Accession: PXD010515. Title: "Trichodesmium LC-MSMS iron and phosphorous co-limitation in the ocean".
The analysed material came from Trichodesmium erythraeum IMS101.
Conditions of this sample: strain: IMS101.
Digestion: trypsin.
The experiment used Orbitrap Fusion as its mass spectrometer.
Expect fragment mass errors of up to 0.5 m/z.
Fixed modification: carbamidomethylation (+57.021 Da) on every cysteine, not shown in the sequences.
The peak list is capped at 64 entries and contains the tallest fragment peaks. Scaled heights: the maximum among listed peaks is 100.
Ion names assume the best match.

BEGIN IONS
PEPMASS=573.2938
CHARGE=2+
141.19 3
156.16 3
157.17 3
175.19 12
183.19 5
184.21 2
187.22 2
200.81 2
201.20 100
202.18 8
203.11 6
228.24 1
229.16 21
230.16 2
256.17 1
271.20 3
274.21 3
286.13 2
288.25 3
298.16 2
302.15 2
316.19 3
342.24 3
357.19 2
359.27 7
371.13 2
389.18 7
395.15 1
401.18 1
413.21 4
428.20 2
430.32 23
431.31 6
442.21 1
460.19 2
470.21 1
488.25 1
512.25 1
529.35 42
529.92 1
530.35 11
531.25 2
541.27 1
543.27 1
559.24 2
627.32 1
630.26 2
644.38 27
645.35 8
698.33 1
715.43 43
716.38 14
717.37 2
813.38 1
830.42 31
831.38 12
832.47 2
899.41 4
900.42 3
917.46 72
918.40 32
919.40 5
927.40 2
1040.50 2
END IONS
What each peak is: y1 at 175.19; y3 at 359.27; y4 at 430.32; y5 at 529.35; y6 at 644.38; y7 at 715.43; y8 at 830.42; y9 at 917.46; b2 at 229.16; b3 at 316.19; b7 at 716.38; y1-H2O at 157.17; y2-NH3 at 271.20; y3-NH3 at 342.24; y9-H2O at 899.41; b3-H2O at 298.16; b4-H2O at 413.21; a2 at 201.20; y6 M+1 at 645.35; b7 M+1 at 717.37; y8 M+1 at 831.38; y9 M+1 at 918.40
Top candidate: DLSDADVAAIR
Posterior probability: 99%
Other contenders: none found
Chemical formula: C47H80N14O19; Calculated mass: 1144.5724 Da; Backbone bonds with an ion: 8 of 10; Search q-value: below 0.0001; Species: Trichodesmium erythraeum